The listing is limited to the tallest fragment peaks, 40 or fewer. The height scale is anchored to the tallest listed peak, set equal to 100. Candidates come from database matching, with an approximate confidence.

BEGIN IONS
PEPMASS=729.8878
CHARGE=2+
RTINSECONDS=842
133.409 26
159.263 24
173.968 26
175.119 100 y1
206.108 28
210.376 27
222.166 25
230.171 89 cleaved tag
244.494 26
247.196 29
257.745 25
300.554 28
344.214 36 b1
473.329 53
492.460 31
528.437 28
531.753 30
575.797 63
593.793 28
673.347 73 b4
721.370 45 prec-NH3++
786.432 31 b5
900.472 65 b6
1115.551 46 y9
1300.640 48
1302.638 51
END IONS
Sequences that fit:
- (tmt)-NSQNLNQQQR [near certain]
Elemental formula: C55[13C]4H100N21[15N]O21
Calculated monoisotopic mass: 1457.7538 Da
Precursor mass error: +5.0 ppm
Bond coverage: 5 of 9
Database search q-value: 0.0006
Source protein: Vacuolar protein sorting-associated protein 8 homolog (Vps8, Q0P5W1)
Residues: 1128-1137
Organism: Mus musculus
Neutral mass: 1457.761 Da

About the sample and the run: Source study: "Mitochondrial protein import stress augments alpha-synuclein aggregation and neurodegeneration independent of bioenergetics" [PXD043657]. organism=Mus musculus. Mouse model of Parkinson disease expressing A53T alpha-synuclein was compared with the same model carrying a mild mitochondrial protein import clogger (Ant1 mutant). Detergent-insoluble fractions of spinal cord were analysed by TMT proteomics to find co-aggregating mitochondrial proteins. Experimental condition: material: spinal cord, Triton X-100 insoluble fraction; extract: 0.5% Triton X-100 insoluble fraction. Digestion enzyme: trypsin. Analysis was carried out on Orbitrap Fusion Lumos.